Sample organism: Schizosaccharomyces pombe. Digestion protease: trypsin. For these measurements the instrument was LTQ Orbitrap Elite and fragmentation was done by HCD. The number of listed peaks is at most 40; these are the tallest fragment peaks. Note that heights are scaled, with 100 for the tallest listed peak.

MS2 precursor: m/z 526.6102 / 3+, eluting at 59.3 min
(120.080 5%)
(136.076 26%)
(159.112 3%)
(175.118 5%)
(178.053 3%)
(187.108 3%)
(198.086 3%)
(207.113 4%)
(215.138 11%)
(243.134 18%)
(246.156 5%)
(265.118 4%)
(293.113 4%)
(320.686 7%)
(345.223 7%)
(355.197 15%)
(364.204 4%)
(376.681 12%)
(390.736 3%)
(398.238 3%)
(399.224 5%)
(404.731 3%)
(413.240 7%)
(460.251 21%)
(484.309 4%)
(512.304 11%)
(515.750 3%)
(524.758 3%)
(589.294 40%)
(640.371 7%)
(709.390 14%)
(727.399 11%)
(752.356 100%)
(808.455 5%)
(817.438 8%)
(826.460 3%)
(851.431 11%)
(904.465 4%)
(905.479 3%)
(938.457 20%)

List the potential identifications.
LEIGVQSVYEDVAR [confident, 99%]

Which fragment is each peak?
136.08 immonium Y, 159.11 internal SV-CO, 175.12 y1+, 187.11 internal SV, 215.14 a2+, 243.13 b2+, 246.16 y2+, 265.12 internal YE-CO, 293.11 internal YE, 345.22 y3+, 376.68 y6++, 398.24 internal IGVQ, 399.22 internal EIGV, 413.24 b4+, 460.25 y4+, 484.31 a5+, 512.30 b5+, 524.76 y9-H2O++, 589.29 y5+, 640.37 b6+, 709.39 b7-H2O+, 727.40 b7+, 752.36 y6+, 808.46 b8-H2O+, 826.46 b8+, 851.43 y7+, 938.46 y8+

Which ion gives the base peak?
The m/z 752.356 peak is y6+, meaning the last 6 residues (YEDVAR), charge 1+.

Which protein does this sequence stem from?
Elongator complex protein 3 (elp3, O14023), residues 240 to 253.

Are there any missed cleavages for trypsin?
No missed sites.

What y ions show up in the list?
y1, y2, y3, y4, y5, y6, y7 and y8.